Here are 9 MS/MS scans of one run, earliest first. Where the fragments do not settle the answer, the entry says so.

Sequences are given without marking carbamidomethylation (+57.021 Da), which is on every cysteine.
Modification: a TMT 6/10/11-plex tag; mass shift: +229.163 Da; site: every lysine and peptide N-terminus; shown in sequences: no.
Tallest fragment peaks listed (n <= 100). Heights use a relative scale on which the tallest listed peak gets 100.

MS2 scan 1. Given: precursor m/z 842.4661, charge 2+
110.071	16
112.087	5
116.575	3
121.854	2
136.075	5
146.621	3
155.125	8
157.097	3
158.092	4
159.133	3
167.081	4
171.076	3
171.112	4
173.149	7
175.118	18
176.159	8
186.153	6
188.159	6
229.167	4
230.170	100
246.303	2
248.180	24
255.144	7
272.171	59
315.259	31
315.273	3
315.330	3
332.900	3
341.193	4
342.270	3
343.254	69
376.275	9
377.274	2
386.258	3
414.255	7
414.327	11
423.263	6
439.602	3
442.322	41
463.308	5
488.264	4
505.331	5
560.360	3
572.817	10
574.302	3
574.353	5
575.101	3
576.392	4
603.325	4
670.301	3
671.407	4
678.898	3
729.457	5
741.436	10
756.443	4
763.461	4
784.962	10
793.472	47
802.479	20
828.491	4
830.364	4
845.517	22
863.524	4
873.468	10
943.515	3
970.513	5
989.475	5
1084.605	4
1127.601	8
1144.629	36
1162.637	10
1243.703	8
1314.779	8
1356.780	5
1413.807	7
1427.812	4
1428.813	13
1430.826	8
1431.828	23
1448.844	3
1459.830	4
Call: LVPSDKFS[Phospho]PR, probability 99%
Share of listed intensity explained: 59% | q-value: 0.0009 | Protein: Centrosomal protein of 170 kDa (CEP170, Q5SW79) | Protein positions: 1191-1200
Marked peaks:
m/z 112.087: immonium R-NH3
m/z 158.092: y1-NH3
m/z 175.118: y1
m/z 230.170: tag ion
m/z 255.144: y2-NH3
m/z 272.171: y2
m/z 315.259: a1
m/z 341.193: y3-H3PO4
m/z 343.254: b1
m/z 414.327: a2
m/z 423.263: y5-H3PO4^2
m/z 442.322: b2
m/z 488.264: y4-H3PO4
m/z 505.331: KF internal
m/z 572.817: y8-H3PO4^2
m/z 741.436: b5
m/z 793.472: prec-H3PO4^2
m/z 845.517: y5-H3PO4
m/z 1144.629: y8-H3PO4
m/z 1243.703: y9-H3PO4
m/z 1314.779: b8-H3PO4

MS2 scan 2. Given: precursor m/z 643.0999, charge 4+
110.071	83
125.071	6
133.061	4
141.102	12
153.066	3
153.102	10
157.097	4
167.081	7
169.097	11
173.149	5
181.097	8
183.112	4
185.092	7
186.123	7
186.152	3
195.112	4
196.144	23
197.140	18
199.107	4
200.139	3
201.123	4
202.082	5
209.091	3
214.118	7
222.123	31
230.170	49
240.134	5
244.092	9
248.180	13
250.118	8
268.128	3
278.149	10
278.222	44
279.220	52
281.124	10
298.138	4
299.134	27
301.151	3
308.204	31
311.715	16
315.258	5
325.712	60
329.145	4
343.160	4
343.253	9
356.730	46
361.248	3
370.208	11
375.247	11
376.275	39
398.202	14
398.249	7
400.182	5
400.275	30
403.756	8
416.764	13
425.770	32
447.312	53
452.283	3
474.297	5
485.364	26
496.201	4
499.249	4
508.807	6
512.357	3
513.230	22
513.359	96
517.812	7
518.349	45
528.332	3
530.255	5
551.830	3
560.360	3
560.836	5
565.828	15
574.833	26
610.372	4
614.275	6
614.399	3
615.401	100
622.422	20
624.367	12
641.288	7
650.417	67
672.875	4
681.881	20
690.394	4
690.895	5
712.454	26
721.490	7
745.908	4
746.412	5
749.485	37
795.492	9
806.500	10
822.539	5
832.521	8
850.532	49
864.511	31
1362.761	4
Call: LGLHVTPSNVDQVST[Phospho]PPAAK, probability 95%
Share of listed intensity explained: 77% | Protein: Bromodomain adjacent to zinc finger domain protein 1A (BAZ1A, Q9NRL2) | Protein positions: 1533-1552
Marked peaks:
m/z 110.071: immonium H
m/z 141.102: PA-CO internal
m/z 157.097: PS-CO internal
m/z 167.081: PS-H2O internal
m/z 169.097: PA internal
m/z 181.097: TP-H2O internal
m/z 183.112: VT-H2O internal
m/z 185.092: PS internal
m/z 186.123: NV-CO internal
m/z 195.112: PP internal
m/z 199.107: TP internal
m/z 201.123: VT internal
m/z 202.082: SN internal
m/z 214.118: NV internal
m/z 230.170: tag ion
m/z 240.134: PAA internal
m/z 244.092: DQ internal
m/z 281.124: PSN-H2O internal
m/z 299.134: PSN internal
m/z 301.151: SNV internal
m/z 308.204: y4^2
m/z 315.258: a1
m/z 325.712: b4^2
m/z 329.145: NVD internal
m/z 343.160: VDQ internal
m/z 343.253: b1
m/z 356.730: y5^2
m/z 375.247: b5^2
m/z 376.275: y1
m/z 398.202: PSNV internal
m/z 398.249: y6-H3PO4^2
m/z 400.182: TPSN internal
m/z 400.275: b2
m/z 416.764: b6-H2O^2
m/z 425.770: b6^2
m/z 447.312: y2
m/z 474.297: b7^2
m/z 485.364: a3
m/z 508.807: b8-H2O^2
m/z 513.230: PSNVD internal
m/z 513.359: b3
m/z 517.812: b8^2
m/z 518.349: y3
m/z 565.828: b9-H2O^2
m/z 574.833: b9^2
m/z 615.401: y4
m/z 622.422: a4
m/z 624.367: b10^2
m/z 641.288: PSNVDQ internal
m/z 650.417: b4
m/z 672.875: b11-H2O^2
m/z 681.881: b11^2
m/z 712.454: y5
m/z 721.490: a5
m/z 745.908: b12^2
m/z 746.412: b12^2 13C
m/z 749.485: b5
m/z 795.492: y6-H3PO4
m/z 822.539: a6
m/z 832.521: b6-H2O
m/z 850.532: b6
m/z 1362.761: b11

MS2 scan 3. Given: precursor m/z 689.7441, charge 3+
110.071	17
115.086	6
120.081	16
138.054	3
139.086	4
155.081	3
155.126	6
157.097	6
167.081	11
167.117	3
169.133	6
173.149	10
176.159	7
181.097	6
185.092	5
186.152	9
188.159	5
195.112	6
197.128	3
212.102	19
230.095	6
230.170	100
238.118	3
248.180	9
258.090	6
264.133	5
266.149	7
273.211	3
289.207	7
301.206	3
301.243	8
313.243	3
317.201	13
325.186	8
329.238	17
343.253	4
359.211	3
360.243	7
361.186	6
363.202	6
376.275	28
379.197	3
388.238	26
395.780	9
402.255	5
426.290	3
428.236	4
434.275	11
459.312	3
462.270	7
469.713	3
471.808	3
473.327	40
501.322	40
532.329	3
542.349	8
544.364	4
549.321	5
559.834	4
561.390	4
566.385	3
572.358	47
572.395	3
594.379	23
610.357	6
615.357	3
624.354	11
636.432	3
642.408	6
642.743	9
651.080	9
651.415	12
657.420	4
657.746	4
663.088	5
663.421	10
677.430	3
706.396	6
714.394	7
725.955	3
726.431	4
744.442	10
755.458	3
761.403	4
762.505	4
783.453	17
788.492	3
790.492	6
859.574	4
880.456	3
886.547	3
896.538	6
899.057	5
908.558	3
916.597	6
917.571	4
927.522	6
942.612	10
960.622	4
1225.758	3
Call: SALAPNLLTS[Phospho]GKK, probability 80%; SALAPNLLT[Phospho]SGKK, probability 20%
The site of the modification is ambiguous.
Protein: DNA-directed RNA polymerase I subunit RPA34 (POLR1G, O15446) | Protein positions: 163-175
Marked peaks, assuming the first:
m/z 230.170: tag ion
m/z 289.207: a1
m/z 317.201: b1
m/z 325.186: PNL internal
m/z 360.243: a2
m/z 376.275: y1
m/z 388.238: b2
m/z 395.780: y3^2
m/z 473.327: a3
m/z 501.322: b3
m/z 544.364: a4
m/z 572.358: b4
m/z 755.458: a6
m/z 783.453: b6
m/z 859.574: y4-H3PO4
m/z 896.538: b7
m/z 960.622: y5-H3PO4

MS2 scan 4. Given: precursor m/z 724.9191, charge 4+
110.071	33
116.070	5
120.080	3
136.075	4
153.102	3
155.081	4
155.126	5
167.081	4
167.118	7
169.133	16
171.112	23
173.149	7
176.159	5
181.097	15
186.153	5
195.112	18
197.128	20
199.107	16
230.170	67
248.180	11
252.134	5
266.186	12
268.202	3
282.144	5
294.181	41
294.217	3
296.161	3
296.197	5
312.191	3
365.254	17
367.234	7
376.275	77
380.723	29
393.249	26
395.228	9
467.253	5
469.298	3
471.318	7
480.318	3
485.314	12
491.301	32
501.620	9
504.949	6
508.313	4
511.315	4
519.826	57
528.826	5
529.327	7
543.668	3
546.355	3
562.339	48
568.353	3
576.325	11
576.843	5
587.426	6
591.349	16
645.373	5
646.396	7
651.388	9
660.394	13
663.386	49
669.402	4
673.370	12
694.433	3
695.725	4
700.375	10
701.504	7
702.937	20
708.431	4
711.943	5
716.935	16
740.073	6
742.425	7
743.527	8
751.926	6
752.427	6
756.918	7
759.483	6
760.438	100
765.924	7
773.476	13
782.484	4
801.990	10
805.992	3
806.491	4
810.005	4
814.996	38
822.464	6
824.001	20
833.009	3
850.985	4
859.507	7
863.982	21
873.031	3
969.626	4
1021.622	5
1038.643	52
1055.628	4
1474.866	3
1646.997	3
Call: KRPES[Phospho]PPSILTPPVVPTADK, probability 99%
Share of listed intensity explained: 71% | Protein: Protein AF-17 (MLLT6, P55198) | Protein positions: 254-273
Marked peaks:
m/z 167.118: PP-CO internal
m/z 169.133: PV-CO internal
m/z 171.112: TP-CO internal
m/z 181.097: TP-H2O internal
m/z 195.112: PP internal
m/z 197.128: PV internal
m/z 199.107: TP internal
m/z 230.170: tag ion
m/z 282.144: PPS internal
m/z 294.181: PPV internal
m/z 294.217: b1^2
m/z 296.161: TPP internal
m/z 296.197: PVV internal
m/z 312.191: LTP internal
m/z 376.275: y1
m/z 380.723: y5^2
m/z 393.249: PPVV internal
m/z 395.228: PPSI internal
m/z 485.314: b4^2
m/z 491.301: y2
m/z 508.313: PPSIL internal
m/z 519.826: b5-H3PO4^2
m/z 562.339: y3
m/z 568.353: b6-H3PO4^2
m/z 576.843: y9^2
m/z 587.426: b1
m/z 591.349: PPVVPT internal
m/z 645.373: y4-H2O
m/z 660.394: b8-H3PO4^2
m/z 663.386: y4
m/z 700.375: b8-H2O^2
m/z 716.935: b9-H3PO4^2
m/z 742.425: y5-H2O
m/z 743.527: b2
m/z 756.918: b9-H2O^2
m/z 760.438: y5
m/z 765.924: b9^2
m/z 773.476: b10-H3PO4^2
m/z 822.464: b10^2
m/z 824.001: b11-H3PO4^2
m/z 859.507: y6
m/z 863.982: b11-H2O^2
m/z 969.626: b4
m/z 1038.643: b5-H3PO4
m/z 1055.628: y8
m/z 1646.997: b11-H3PO4

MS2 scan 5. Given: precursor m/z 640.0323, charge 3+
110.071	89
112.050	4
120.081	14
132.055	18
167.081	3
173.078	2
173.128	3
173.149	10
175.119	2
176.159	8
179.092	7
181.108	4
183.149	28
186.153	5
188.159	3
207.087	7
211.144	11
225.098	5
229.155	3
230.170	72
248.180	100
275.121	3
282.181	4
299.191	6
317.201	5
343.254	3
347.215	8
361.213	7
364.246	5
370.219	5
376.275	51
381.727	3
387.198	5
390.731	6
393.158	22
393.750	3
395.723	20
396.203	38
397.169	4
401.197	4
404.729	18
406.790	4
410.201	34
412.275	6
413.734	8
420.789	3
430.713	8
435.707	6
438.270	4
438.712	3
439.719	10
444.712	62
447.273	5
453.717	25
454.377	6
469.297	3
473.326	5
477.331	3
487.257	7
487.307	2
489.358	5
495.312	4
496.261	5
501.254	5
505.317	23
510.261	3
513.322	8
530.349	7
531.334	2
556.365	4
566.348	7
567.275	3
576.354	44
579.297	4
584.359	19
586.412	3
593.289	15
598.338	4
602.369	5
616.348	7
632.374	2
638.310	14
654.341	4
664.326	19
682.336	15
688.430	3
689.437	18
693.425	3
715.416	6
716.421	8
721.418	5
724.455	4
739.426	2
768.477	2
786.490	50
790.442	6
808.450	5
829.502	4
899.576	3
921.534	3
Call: S[Phospho]LTAHSLLPLAEK, probability 95%
Share of listed intensity explained: 57% | Protein: Ras GTPase-activating-like protein IQGAP3 (IQGAP3, Q86VI3) | Protein positions: 1424-1436
Marked peaks:
m/z 110.071: immonium H
m/z 183.149: LP-CO internal
m/z 207.087: HS-H2O internal
m/z 211.144: LP internal
m/z 225.098: HS internal
m/z 230.170: tag ion
m/z 282.181: PLA internal
m/z 361.213: b5-H3PO4^2
m/z 376.275: y1
m/z 393.750: y5^2
m/z 397.169: b1
m/z 401.197: b5-H2O^2
m/z 404.729: b6-H3PO4^2
m/z 410.201: b5^2
m/z 412.275: b2-H3PO4
m/z 444.712: b6-H2O^2
m/z 453.717: b6^2
m/z 487.307: y2-H2O
m/z 501.254: b7-H2O^2
m/z 505.317: y2
m/z 513.322: b3-H3PO4
m/z 576.354: y3
m/z 584.359: b4-H3PO4
m/z 593.289: b3-H2O
m/z 654.341: a4
m/z 664.326: b4-H2O
m/z 682.336: b4
m/z 689.437: y4
m/z 721.418: b5-H3PO4
m/z 768.477: y5-H2O
m/z 786.490: y5
m/z 808.450: b6-H3PO4
m/z 899.576: y6
m/z 921.534: b7-H3PO4

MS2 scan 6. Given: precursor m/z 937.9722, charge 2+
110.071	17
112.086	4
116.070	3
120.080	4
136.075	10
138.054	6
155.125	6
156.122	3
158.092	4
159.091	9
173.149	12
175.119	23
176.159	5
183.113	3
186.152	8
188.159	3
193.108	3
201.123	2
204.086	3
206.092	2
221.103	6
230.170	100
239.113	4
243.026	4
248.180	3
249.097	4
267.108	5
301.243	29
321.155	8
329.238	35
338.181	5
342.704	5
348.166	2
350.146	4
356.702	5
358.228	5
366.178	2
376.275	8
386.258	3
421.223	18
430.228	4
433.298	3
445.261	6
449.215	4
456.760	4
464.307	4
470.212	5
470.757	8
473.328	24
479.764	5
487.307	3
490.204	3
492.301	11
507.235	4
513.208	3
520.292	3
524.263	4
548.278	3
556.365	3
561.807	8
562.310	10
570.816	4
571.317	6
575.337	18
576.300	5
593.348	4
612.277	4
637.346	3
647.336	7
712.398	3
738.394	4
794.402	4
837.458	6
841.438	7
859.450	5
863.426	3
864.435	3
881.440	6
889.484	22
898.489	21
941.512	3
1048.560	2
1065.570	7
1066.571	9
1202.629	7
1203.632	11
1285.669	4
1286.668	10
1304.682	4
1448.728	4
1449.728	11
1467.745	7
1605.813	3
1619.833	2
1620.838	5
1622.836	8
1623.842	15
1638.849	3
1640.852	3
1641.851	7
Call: VYT[Phospho]HEVVTLWYR, probability 99%
Share of listed intensity explained: 47% | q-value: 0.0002 | Protein: Cyclin-dependent kinase 1 (CDK1, P06493) | Protein positions: 159-170
Marked peaks:
m/z 110.071: immonium H
m/z 112.086: immonium R-NH3
m/z 136.075: immonium Y
m/z 158.092: y1-NH3
m/z 159.091: immonium W
m/z 175.119: y1
m/z 230.170: tag ion
m/z 301.243: a1
m/z 321.155: y2-NH3
m/z 329.238: b1
m/z 338.181: y2
m/z 348.166: HEV-H2O internal
m/z 366.178: HEV internal
m/z 464.307: a2
m/z 470.757: b6-H3PO4^2
m/z 492.301: b2
m/z 507.235: y3-NH3
m/z 520.292: b7-H3PO4^2
m/z 524.263: y3
m/z 570.816: b8-H3PO4^2
m/z 575.337: b3-H3PO4
m/z 637.346: y4
m/z 712.398: b4-H3PO4
m/z 738.394: y5
m/z 837.458: y6
m/z 841.438: b5-H3PO4
m/z 1065.570: y8
m/z 1066.571: y8 13C
m/z 1202.629: y9
m/z 1285.669: y10-H3PO4
m/z 1448.728: y11-H3PO4

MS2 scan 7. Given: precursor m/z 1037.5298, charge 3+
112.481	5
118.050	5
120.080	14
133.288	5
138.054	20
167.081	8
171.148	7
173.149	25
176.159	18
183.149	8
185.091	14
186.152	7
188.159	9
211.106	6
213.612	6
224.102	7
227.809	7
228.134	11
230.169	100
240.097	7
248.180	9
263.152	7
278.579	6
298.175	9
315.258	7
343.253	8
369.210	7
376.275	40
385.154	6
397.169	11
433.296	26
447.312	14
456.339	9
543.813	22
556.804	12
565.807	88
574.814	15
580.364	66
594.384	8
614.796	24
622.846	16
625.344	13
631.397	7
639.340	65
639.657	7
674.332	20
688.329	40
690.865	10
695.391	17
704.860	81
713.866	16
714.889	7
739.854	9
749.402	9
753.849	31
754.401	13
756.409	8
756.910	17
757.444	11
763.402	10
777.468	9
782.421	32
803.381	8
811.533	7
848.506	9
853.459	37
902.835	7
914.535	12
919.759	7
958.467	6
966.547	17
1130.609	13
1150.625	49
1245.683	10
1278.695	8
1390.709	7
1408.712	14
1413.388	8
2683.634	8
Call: S[Phospho]KEETDFMVVQQPSLASDFGK, probability 90%; SKEET[Phospho]DFMVVQQPSLASDFGK, probability 5%
The site of the modification is ambiguous.
Share of listed intensity explained: 63% | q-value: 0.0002 | Protein: Suppressor of cytokine signaling 6 (SOCS6, O14544) | Protein positions: 18-38
Marked peaks, assuming the first:
m/z 120.080: immonium F
m/z 167.081: PS-H2O internal
m/z 185.091: PS internal
m/z 228.134: VQ internal
m/z 230.169: tag ion
m/z 298.175: PSL internal
m/z 369.210: PSLA internal
m/z 376.275: y1
m/z 397.169: b1
m/z 433.296: y2
m/z 565.807: b6-H3PO4^2
m/z 580.364: y3
m/z 614.796: b6^2
m/z 639.340: b7-H3PO4^2
m/z 688.329: b7^2
m/z 695.391: y4
m/z 704.860: b8-H3PO4^2
m/z 753.849: b8^2
m/z 754.401: b9-H3PO4^2
m/z 782.421: y5
m/z 803.381: b9^2
m/z 853.459: y6
m/z 914.535: b4-H3PO4
m/z 966.547: y7
m/z 1130.609: b6-H3PO4
m/z 1150.625: y9
m/z 1278.695: y10
m/z 1408.712: b8-H3PO4

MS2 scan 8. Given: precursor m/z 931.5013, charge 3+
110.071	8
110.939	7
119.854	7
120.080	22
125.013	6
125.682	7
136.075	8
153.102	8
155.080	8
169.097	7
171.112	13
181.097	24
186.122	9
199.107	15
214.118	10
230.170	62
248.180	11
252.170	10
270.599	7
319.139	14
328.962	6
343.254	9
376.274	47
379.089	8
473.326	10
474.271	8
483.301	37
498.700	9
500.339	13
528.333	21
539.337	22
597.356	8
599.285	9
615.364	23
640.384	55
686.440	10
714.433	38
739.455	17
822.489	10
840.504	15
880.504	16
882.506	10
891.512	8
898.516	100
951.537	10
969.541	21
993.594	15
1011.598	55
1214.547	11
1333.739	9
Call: LGQSVTT[Phospho]IPTVGFNVETVTYK, probability 60%; LGQSVT[Phospho]TIPTVGFNVETVTYK, probability 35%
The site of the modification is ambiguous.
Protein: ADP-ribosylation factor 6 (ARF6, P62330) | Protein positions: 35-55
Marked peaks, assuming the first:
m/z 120.080: immonium F
m/z 136.075: immonium Y
m/z 171.112: PT-CO internal
m/z 181.097: PT-H2O internal
m/z 186.122: NV-CO internal
m/z 199.107: PT internal
m/z 214.118: NV internal
m/z 230.170: tag ion
m/z 319.139: GFN internal
m/z 343.254: b1
m/z 376.274: y1
m/z 500.339: a3
m/z 528.333: b3
m/z 539.337: y2
m/z 597.356: b4-H2O
m/z 615.364: b4
m/z 640.384: y3
m/z 686.440: a5
m/z 714.433: b5
m/z 739.455: y4
m/z 822.489: y5-H2O
m/z 840.504: y5
m/z 898.516: b7-H3PO4
m/z 951.537: y6-H2O
m/z 969.541: y6
m/z 1011.598: b8-H3PO4

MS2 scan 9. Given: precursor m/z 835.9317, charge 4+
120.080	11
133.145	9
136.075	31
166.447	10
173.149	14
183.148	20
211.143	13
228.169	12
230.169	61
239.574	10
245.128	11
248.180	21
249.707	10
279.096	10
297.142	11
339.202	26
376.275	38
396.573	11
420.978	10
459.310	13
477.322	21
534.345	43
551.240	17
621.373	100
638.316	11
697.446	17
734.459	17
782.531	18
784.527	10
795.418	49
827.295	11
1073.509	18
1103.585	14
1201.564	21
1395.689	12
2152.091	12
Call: S[Phospho]ATLLYDQPLQVFTGSSSSSDLISGTK, probability 60%; SAT[Phospho]LLYDQPLQVFTGSSSSSDLISGTK, probability 30%
The site of the modification is ambiguous.
Protein: Erbin (ERBIN, Q96RT1) | Protein positions: 915-941
Marked peaks, assuming the first:
m/z 120.080: immonium F
m/z 136.075: immonium Y
m/z 183.148: PL-CO internal
m/z 211.143: PL internal
m/z 230.169: tag ion
m/z 279.096: YD internal
m/z 339.202: QPL internal
m/z 376.275: y1
m/z 459.310: y2-H2O
m/z 477.322: y2
m/z 534.345: y3
m/z 551.240: b3-H2O
m/z 621.373: y4
m/z 697.446: b5-H3PO4
m/z 734.459: y5
m/z 795.418: b5
m/z 1073.509: b7
m/z 1103.585: b8-H3PO4
m/z 1201.564: b8

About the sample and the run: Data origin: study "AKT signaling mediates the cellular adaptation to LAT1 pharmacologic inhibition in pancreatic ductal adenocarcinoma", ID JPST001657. Sampled organism(s): Homo sapiens. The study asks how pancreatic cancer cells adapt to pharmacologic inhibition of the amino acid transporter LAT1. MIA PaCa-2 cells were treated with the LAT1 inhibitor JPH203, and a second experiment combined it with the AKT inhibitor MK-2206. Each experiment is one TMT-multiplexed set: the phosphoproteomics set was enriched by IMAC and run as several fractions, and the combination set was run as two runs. Digestion protease: trypsin. The data come from Q Exactive.